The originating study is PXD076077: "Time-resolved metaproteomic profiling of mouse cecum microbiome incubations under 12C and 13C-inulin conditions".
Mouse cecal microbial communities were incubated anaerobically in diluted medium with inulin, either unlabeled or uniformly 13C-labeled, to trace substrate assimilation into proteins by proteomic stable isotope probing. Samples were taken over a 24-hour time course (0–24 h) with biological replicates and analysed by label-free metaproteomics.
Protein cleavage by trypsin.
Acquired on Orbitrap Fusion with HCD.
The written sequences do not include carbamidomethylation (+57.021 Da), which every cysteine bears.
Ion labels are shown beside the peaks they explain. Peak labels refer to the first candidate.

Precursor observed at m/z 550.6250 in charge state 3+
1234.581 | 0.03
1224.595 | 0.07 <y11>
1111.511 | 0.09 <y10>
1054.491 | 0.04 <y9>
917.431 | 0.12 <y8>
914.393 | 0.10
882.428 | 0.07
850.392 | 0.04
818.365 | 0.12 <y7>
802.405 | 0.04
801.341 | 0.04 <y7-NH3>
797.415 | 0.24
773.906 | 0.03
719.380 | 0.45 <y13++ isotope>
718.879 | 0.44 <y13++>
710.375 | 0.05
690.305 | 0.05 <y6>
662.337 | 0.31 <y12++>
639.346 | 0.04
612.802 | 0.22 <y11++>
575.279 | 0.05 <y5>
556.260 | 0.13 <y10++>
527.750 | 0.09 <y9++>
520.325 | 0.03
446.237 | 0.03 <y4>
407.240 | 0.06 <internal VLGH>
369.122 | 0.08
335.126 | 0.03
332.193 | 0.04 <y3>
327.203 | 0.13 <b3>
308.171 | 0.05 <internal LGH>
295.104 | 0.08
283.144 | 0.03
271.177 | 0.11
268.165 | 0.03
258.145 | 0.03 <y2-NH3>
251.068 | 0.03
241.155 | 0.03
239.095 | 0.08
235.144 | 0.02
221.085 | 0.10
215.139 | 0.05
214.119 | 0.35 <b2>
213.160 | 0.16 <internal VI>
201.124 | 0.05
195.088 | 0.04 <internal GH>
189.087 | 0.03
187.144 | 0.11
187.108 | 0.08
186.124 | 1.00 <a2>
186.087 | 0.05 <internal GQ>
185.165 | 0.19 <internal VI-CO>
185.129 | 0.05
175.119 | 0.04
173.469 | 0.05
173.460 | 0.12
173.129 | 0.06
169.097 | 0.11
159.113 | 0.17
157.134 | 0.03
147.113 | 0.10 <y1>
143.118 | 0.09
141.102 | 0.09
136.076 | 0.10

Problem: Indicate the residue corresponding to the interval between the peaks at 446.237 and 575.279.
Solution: The residue matching the gap of 129.042 is glutamate (E), residue mass 129.043.

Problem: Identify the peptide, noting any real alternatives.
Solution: NVIVLGHVQDENGQK - firm, 99%

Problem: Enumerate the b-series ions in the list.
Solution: b2 and b3.

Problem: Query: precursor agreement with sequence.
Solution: -0.1 ppm, based on a calculated m/z of 550.6250.

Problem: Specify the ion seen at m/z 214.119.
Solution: The peak at m/z 214.119 belongs to b2, i.e. the first 2 residues (NV), charge 1+.